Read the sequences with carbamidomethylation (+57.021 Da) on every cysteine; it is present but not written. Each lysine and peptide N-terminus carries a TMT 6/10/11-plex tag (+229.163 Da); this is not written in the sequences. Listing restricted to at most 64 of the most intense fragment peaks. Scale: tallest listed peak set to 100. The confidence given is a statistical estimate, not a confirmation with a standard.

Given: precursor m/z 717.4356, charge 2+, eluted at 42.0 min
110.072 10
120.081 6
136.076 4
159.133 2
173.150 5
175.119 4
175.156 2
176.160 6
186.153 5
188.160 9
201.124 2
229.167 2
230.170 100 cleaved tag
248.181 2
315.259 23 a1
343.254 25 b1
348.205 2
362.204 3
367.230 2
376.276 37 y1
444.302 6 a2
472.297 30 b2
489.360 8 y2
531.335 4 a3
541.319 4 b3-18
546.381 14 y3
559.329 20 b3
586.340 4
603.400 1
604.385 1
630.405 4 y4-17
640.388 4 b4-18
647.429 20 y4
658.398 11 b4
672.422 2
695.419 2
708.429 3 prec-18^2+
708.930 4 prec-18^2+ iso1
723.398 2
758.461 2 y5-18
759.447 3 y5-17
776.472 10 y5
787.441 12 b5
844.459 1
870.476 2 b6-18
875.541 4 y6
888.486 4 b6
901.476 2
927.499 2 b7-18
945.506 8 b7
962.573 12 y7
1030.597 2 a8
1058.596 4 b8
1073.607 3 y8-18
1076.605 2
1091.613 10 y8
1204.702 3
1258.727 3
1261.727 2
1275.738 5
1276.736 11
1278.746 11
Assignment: IESVETGLK, probability 0.99
Molecular formula: C58[13C]8H114N12[15N]2O20
Calculated monoisotopic mass: 1432.8543 Da
Backbone bonds with an ion: 8 of 8
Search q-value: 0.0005

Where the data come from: The sample derives from Mus musculus. Conditions of this sample: strain: C57BL/6 background; material: tibialis anterior muscle; health: mixed: healthy and Duchenne muscular dystrophy models; time: 80 weeks of age; multiplexed genotypes: wild type, mdx, mdx52 (3 mice each); fraction: IEF fraction 48. Digest: trypsin. Spectra from Q Exactive, fragmentation method HCD.